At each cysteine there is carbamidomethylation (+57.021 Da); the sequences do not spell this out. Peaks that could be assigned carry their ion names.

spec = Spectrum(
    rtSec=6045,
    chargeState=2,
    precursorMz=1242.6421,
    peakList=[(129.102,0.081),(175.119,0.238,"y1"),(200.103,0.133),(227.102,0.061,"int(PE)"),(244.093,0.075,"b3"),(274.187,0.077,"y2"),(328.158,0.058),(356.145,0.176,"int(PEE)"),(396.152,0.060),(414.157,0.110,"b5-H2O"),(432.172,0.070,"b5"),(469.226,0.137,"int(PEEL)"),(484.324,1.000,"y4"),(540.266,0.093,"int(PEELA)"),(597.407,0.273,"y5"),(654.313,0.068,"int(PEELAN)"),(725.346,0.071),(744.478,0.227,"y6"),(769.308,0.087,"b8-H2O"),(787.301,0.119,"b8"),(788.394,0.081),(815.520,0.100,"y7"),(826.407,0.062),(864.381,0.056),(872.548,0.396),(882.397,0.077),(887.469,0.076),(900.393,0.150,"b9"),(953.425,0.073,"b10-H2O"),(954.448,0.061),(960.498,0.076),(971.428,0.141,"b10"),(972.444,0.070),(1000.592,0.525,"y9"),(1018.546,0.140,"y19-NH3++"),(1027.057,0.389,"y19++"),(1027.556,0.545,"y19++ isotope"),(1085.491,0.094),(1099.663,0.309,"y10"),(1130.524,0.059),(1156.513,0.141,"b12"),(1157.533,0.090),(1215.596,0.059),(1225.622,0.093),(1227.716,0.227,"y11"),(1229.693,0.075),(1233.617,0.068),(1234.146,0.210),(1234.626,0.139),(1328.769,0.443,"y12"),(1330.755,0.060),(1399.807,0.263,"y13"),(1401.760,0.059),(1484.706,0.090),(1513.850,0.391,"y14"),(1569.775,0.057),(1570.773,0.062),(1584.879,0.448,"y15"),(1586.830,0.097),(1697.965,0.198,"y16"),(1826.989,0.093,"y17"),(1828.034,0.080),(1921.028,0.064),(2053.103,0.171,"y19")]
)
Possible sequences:
1. AGDSTPEELANATQVQGAFLPIVR (confidence 99%)
PTMs: none; Formula: C108H174N30O37; Precursor mass error: +1.6 ppm; Matched intensity: 73%; Bonds covered: 17 of 23; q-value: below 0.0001

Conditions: The sample: material: tempeh; extract: SDS lysate, S-Trap tryptic peptides. Enzymatic digestion was performed using trypsin. The fragmentation method was HCD, and the measurements were made on Orbitrap Exploris 480.